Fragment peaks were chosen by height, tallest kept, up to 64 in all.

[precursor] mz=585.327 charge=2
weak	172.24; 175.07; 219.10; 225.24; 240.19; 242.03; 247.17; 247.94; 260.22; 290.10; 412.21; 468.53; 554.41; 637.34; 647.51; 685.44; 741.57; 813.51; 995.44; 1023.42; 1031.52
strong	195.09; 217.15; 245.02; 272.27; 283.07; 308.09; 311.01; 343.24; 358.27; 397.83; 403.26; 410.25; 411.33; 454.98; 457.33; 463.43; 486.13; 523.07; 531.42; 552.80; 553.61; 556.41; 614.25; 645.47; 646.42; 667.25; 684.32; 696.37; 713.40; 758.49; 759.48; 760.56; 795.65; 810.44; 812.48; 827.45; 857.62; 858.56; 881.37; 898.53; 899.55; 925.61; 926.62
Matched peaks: y1 +R at 175.07 | y2 +P at 272.27 | y3 +A at 343.24 | y4 +N at 457.33 | y5 +V at 556.41 | y6 +Q at 684.32 | y7 +Q at 812.48 | y8 +L at 925.61 | y8^2 at 463.43 | b3 +MLL at 358.27 | b5 +QQ at 614.25 | b6 +V at 713.40 | b7 +N at 827.45 | b8 +A at 898.53 | b9 +P at 995.44 | b6-17 at 696.37 | b7-17 at 810.44 | a2 at 217.15 | y6 M+1 at 685.44 | y7 M+1 at 813.51 | b8 M+1 at 899.55 | y8 M+1 at 926.62
ID: MLLQQVNAPR
How sure: near certain
Modified residues: none; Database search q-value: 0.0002; Protein: Protein SprT-like (ydcK, P96628); Residues: 90-99; Organism: Bacillus subtilis

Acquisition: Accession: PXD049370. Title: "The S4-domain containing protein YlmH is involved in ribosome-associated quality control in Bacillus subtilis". Sampled organism(s): Bacillus subtilis subsp. subtilis str. 168. Experimental condition: strain: 168; material: cells; medium: LB; extract: anti-FLAG affinity pull-down, in-gel tryptic digest. Enzyme used for proteolysis: trypsin. Instrument of acquisition: Q Exactive Plus. The fragment scans are low resolution (about ±0.5 m/z).